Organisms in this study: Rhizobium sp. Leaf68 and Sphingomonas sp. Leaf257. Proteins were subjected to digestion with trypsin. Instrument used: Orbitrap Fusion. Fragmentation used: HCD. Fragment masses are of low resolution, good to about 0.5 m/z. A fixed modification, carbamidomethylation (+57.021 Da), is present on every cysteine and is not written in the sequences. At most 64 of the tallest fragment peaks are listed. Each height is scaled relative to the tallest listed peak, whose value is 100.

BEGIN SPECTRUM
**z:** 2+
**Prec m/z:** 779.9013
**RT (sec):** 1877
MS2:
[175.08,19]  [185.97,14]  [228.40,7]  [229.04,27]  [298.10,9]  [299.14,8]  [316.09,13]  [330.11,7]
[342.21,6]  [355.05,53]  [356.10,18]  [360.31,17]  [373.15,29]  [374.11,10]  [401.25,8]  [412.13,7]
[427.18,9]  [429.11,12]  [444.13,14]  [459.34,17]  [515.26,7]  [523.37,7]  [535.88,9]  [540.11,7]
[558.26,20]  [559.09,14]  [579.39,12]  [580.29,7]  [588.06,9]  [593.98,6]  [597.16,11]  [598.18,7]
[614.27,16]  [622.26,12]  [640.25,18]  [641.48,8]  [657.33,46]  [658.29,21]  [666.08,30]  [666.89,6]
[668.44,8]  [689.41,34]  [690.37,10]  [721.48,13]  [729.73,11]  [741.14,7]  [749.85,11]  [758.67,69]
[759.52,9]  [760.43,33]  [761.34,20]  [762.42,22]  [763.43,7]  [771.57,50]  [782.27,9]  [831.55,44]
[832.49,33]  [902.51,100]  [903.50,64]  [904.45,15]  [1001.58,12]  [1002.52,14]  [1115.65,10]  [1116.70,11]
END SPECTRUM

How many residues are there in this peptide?
Its length is 16 residues.

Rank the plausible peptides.
[Carbamyl]-GQSGANVAAATEVGKR
Estimated confidence: 0.90

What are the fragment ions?
  175.08 y1 +R
  360.31 y3 +GK
  459.34 y4 +V
  689.41 y6 +TE
  760.43 y7 +A
  831.55 y8 +A
  902.51 y9 +A
  1001.58 y10 +V
  1115.65 y11 +N
  593.98 y12^2 +A
  622.26 y13^2 +G
  666.08 y14^2 +S
  229.04 b2 +[Carbamyl]-GQ
  316.09 b3 +S
  373.15 b4 +G
  444.13 b5 +A
  558.26 b6 +N
  657.33 b7 +V
  342.21 y3-H2O
  298.10 b3-H2O
  355.05 b4-H2O
  427.18 b5-NH3
  540.11 b6-H2O
  640.25 b7-NH3
  782.27 b9-NH3
  374.11 b4 isotope
  658.29 b7 isotope
  690.37 y6 isotope
  761.34 y7 isotope
  903.50 y9 isotope

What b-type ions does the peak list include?
b2, b3, b4, b5, b6 and b7.

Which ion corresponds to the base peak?
The signal at m/z 902.51 corresponds to y9, namely the last 9 residues (AAATEVGKR), charge 1+.

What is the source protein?
Large ribosomal subunit protein uL18 (rplR, A0A147HZP9, Sphingomonas sanguinis), residues 63 to 78.

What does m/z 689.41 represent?
m/z 689.41 represents y6, namely the last 6 residues (TEVGKR), charge 1+.